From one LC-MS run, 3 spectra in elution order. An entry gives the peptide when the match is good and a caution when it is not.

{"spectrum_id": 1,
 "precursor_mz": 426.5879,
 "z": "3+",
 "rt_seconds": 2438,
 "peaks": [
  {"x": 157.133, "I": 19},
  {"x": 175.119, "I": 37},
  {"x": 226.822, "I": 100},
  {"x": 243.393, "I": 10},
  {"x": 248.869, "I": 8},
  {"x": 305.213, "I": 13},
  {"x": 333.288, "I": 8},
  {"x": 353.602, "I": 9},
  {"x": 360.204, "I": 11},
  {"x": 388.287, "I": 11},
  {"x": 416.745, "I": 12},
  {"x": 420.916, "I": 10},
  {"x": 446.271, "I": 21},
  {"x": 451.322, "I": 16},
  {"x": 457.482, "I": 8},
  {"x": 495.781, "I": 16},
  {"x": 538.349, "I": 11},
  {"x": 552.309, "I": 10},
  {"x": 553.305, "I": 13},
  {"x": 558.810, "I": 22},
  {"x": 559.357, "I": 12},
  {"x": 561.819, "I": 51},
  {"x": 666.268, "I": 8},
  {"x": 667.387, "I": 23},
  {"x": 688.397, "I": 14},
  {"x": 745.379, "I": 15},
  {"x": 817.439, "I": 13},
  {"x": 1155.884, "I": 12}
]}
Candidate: (+304.21)-REEIASLR
Confidence in the match: almost certain
PTMs: a TMTpro tag on the N-terminus
Mass error: -0.4 ppm
Peak annotations: 175.119: y1; 446.271: y4; 559.357: y5; 688.397: y6; 817.439: y7; 360.204: b3²⁺; 416.745: b4²⁺; 495.781: b6²⁺; 420.916: p-NH3³⁺; 305.213: tag ion

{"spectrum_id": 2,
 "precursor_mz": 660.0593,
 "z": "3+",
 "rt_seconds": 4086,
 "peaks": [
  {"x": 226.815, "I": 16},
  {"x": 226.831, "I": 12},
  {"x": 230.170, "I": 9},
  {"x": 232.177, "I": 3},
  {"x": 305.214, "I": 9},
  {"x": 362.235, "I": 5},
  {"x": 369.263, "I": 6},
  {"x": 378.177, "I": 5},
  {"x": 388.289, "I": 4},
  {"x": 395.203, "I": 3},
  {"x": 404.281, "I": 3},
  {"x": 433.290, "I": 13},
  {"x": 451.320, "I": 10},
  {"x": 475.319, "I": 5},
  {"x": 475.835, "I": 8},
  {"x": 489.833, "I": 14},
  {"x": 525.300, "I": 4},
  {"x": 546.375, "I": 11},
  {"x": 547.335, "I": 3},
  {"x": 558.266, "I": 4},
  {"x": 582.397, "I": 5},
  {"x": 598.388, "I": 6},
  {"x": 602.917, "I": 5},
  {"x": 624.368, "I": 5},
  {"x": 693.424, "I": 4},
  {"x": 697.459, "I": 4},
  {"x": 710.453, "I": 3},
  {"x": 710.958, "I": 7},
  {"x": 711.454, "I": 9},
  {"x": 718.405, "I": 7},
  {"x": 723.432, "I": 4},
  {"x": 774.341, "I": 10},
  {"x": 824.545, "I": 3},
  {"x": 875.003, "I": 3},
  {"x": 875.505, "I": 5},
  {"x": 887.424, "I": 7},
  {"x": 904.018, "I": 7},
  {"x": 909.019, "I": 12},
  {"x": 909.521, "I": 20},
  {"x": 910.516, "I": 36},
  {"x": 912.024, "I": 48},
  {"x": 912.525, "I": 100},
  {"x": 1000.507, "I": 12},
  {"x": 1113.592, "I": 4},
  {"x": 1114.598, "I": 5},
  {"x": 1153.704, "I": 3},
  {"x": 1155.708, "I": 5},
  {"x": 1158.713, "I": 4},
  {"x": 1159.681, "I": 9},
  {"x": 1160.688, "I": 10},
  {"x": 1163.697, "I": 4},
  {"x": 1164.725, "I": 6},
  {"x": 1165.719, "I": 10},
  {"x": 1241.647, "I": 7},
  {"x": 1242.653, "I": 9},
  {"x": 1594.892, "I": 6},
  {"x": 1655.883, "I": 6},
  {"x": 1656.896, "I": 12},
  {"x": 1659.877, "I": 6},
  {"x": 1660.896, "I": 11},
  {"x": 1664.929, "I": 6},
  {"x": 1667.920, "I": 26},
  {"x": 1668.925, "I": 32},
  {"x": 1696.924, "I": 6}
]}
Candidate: (+304.21)-K(+304.21)QIEGMTMK(+304.21)
Confidence in the match: more likely than not
Peak annotations: 451.320: y1; 1000.507: y6; 1113.592: y7; 1241.647: y8; 369.263: b1²⁺; 433.290: b2²⁺; 489.833: b3²⁺; 1164.725: b5; 305.214: tag ion; 1114.598: y7 13C; 1242.653: y8 13C

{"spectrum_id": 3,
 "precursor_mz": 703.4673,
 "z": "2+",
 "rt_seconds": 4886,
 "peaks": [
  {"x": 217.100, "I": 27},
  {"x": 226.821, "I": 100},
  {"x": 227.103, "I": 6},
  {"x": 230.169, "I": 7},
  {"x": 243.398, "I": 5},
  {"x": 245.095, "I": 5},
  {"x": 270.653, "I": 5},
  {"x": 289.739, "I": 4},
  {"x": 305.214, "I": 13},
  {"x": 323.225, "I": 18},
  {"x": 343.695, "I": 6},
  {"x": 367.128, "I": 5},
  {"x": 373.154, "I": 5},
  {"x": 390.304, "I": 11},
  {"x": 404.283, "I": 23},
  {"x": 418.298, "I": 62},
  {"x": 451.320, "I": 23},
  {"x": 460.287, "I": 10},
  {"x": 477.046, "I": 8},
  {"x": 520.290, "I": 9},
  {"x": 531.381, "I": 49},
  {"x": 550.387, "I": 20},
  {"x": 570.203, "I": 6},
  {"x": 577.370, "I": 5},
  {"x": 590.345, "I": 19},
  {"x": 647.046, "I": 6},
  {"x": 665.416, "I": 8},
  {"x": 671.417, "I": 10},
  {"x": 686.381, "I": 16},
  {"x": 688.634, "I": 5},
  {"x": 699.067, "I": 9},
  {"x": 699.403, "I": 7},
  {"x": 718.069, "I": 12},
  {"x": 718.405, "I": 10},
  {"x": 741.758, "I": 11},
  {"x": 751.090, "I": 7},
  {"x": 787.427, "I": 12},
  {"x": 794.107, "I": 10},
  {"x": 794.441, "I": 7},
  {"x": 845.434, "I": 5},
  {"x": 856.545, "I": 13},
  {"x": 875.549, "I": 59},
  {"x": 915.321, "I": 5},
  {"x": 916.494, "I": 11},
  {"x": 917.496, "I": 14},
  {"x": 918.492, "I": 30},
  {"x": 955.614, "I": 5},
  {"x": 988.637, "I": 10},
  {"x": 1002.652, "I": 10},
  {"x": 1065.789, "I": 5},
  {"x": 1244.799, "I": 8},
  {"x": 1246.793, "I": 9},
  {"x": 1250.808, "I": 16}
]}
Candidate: (+304.21)-LIPIDVK(+304.21)
Confidence in the match: about even
Peak annotations: 451.320: y1; 550.387: y2; 665.416: y3; 875.549: y5; 988.637: y6; 418.298: b1; 531.381: b2; 856.545: b5; 955.614: b6; 390.304: a1; 305.214: tag ion

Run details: Peptides were produced with trypsin as the protease. Instrument = Orbitrap Fusion Lumos.